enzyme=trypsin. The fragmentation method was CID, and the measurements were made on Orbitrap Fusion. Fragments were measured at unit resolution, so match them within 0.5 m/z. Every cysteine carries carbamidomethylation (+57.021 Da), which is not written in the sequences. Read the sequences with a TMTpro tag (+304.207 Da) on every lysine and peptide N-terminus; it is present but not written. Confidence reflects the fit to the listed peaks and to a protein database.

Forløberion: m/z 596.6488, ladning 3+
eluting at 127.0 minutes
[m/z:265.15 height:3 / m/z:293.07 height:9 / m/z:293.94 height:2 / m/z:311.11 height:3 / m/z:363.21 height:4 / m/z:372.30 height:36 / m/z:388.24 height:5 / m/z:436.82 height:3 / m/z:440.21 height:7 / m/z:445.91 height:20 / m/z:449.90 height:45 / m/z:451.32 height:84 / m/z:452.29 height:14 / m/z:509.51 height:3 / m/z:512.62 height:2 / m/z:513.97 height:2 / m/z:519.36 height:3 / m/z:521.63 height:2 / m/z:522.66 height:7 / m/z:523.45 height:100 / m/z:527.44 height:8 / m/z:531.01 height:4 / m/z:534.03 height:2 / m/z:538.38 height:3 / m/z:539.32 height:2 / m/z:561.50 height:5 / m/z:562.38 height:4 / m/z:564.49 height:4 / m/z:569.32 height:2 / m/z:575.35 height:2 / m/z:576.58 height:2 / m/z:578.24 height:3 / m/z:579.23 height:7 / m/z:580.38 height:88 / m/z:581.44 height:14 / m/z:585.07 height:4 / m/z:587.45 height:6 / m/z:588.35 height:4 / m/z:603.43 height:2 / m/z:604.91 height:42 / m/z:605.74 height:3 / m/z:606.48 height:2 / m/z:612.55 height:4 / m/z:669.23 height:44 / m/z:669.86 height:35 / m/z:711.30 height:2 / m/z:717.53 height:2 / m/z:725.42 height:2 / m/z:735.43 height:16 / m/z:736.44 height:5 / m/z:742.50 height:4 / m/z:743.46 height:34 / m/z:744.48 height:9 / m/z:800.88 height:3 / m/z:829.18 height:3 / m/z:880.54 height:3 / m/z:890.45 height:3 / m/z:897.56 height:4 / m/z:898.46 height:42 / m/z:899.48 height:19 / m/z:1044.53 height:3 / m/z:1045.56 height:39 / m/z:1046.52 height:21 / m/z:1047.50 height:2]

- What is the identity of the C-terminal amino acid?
  It is lysine (K).

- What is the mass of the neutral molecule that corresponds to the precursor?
  Neutral mass: 1786.925 Da; formula: (m/z − 1.00728) × 3.

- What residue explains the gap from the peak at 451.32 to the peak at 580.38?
  Spacing 129.06 -> glutamate (E), residue mass 129.04.

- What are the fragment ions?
  y1	451.32
y2	580.38
y3	743.46
y3++	372.30
y4	890.45
y4++	445.91
y5++	527.44
b2	519.36
b4	735.43
b5	898.46
b5++	449.90
b6	1045.56
b6++	523.45
b7++	604.91
b8++	669.23
y3-H2O	725.42
y1 iso1	452.29
y2 iso1	581.44
b4 iso1	736.44
y3 iso1	744.48
b5 iso1	899.48
b6 iso1	1046.52

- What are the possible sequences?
  DVSEYFYEK (99%)

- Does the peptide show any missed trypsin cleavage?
  No.

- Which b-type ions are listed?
  b2, b4, b5, b6, b7 and b8.

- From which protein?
  Centrosome-associated protein 350 (CEP350, Q5VT06), residues 2607 to 2615.